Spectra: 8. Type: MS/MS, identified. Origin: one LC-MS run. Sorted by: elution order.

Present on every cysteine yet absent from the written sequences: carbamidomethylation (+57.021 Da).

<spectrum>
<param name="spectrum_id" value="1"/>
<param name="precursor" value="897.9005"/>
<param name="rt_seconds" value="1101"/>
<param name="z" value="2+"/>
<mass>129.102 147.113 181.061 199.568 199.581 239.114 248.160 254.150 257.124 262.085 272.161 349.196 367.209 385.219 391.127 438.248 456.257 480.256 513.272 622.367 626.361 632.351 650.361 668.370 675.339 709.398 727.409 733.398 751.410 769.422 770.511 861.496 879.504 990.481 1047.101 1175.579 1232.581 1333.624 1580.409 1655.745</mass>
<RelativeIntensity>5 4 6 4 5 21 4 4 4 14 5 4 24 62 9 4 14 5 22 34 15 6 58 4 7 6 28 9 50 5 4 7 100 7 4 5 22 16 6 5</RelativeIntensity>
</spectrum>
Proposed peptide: NM[Oxidation]EATGGQSIDEENRK - highly likely
Matched peaks:
ion	m/z
y11	1232.581
y12	1333.624
b2	262.085
b3	391.127
y8	990.481
y5	675.339
y1-H2O	129.102
y1	147.113

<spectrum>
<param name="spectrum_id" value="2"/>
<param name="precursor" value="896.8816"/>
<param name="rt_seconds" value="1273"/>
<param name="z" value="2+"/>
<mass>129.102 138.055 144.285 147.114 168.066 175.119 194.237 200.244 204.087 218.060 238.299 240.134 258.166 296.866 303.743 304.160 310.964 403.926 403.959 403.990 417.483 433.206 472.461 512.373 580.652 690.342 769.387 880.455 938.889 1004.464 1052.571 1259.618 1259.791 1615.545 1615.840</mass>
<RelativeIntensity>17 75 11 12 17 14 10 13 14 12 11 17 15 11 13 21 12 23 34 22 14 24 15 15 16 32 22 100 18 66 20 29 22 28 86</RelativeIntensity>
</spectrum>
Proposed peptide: [Gln->pyro-Glu]-QKNQCM[Oxidation]GQESAVEER - highly likely
Matched peaks:
ion	m/z
y9	1004.464
y6	690.342
y3	433.206
y2	304.160
b2	240.134
y1	175.119

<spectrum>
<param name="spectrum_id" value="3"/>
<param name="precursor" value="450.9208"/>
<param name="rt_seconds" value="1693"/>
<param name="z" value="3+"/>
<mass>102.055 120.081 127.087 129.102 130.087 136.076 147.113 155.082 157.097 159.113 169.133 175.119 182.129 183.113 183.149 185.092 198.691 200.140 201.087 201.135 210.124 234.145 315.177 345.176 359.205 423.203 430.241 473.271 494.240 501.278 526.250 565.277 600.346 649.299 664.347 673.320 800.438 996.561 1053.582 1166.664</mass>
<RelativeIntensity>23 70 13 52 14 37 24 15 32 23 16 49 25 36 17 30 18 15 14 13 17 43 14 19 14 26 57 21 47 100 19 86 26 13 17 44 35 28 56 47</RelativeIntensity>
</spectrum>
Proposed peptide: SPLGPVTSSPPRR - highly likely
Matched peaks:
ion	m/z
y10	1053.582
y1	175.119
y11	1166.664
y7	800.438
a2	157.097
b2	185.092
y9	996.561
Likely co-fragmented peptide: ATNAEAEVAAM[Oxidation]TR, 3+, precursor 450.88. Ions: y3 423.203, y4 494.240, y5 565.277, y6 664.347

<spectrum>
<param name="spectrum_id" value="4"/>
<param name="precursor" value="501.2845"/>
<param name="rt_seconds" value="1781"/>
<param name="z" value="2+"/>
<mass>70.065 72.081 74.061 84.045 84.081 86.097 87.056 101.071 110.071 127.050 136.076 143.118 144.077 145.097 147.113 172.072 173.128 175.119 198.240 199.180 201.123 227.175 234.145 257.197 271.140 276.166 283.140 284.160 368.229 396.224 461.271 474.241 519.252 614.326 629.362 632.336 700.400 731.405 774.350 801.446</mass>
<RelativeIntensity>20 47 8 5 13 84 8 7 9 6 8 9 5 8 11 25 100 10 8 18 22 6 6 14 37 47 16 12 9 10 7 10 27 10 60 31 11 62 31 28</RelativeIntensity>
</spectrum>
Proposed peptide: SITAPANISK - almost certain
Matched peaks:
ion	m/z
a2	173.128
imm L/I	86.097
y6	629.362
y8	801.446
b2	201.123
imm P	70.065
PAN internal	283.140
imm K-NH3	84.081
b3-H2O	284.160
y1	147.113
y7	700.400
PANI internal	396.224
imm T	74.061
imm N	87.056
y4	461.271
y2	234.145
Likely co-fragmented peptide: NGVVLGADTR, 2+, precursor 501.27. Ions: b2 172.072, y1 175.119, b3 271.140, y2 276.166, y5 519.252, y6 632.336, y7 731.405

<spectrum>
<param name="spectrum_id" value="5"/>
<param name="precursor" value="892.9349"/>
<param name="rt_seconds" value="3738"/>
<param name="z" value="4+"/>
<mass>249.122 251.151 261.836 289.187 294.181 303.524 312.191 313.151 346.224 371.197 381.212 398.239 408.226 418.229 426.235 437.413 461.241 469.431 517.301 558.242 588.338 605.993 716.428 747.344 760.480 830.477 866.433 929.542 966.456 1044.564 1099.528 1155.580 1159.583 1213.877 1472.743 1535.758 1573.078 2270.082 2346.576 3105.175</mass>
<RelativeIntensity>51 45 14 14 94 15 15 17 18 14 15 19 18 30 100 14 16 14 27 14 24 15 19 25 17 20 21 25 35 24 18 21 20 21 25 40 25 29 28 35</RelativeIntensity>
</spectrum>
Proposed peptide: TFPTINPTTEEVICHVQEADQNDVNKAVEAAK - highly likely
Matched peaks:
ion	m/z
PTIN internal	426.235
PTI-H2O internal	294.181
b2	249.122
y4	418.229
y5	517.301
y9	929.542
y14	1472.743
y6	588.338
y10	1044.564
y8	830.477
y7	716.428
NPT internal	313.151
PTI internal	312.191
y3	289.187
PTTEE internal	558.242

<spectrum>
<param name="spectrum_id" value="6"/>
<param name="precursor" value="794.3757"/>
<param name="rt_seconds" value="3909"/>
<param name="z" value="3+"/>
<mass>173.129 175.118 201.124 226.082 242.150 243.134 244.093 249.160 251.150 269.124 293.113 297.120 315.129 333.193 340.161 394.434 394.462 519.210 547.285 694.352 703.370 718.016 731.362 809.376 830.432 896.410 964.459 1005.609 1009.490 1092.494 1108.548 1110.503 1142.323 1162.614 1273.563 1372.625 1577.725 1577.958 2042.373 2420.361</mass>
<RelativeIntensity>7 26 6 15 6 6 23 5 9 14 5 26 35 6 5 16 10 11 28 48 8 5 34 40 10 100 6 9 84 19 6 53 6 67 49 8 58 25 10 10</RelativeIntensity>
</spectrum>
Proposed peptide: LHTQLGDESEYVLSDFGSLDR - highly likely
Matched peaks:
ion	m/z
y8	896.410
y9	1009.490
b10	1110.503
b11	1273.563
y6	694.352
y7	809.376
y5	547.285
y1	175.118
b10-H2O	1092.494
b2	251.150
b12	1372.625
LS-CO internal	173.129
QL internal	242.150
LS internal	201.124
y10	1108.548
EY internal	293.113

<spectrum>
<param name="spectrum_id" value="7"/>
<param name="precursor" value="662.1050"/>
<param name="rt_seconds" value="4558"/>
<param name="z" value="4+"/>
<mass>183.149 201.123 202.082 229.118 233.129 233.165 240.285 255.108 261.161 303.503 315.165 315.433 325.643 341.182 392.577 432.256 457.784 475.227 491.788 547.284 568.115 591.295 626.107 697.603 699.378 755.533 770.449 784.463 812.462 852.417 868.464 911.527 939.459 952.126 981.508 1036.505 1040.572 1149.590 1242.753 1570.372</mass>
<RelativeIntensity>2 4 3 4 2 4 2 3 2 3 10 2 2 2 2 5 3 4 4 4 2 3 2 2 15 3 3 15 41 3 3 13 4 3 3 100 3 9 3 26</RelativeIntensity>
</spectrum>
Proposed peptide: LGSRVEGIVEAANSLLPSYAADKER - highly likely
Matched peaks:
ion	m/z
y9	1036.505
b8	812.462
b7	699.378
a8	784.463
b9	911.527
NSL internal	315.165
y10	1149.590
y3	432.256
y4	547.284
SL internal	201.123
VE internal	229.118
y8	939.459
b10	1040.572
y7	852.417
NS internal	202.082

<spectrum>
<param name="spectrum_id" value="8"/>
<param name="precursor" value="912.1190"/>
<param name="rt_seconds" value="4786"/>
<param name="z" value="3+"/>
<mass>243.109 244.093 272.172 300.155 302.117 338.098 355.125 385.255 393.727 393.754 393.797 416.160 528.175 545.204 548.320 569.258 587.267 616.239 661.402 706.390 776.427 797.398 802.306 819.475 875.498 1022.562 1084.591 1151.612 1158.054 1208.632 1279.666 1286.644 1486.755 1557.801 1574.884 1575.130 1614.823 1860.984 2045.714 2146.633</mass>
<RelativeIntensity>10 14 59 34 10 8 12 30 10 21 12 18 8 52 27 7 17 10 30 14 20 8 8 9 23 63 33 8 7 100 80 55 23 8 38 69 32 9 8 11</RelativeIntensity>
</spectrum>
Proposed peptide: DAIADTLDAAYGASISDHQIFEALAR - highly likely
Matched peaks:
ion	m/z
y11	1286.644
b3	300.155
y9	1084.591
y15	1614.823
y13	1486.755
b6	587.267
y6	706.390
y7	819.475
y14	1557.801
b6-H2O	569.258

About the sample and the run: Source organism: Schistosoma mansoni. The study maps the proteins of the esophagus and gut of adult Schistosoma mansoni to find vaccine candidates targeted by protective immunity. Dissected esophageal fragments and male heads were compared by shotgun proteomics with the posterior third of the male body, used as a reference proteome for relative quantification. Conditions of this sample: material: esophageal fragment; time: adult, 45 days after mouse infection. Proteolytic enzyme: trypsin.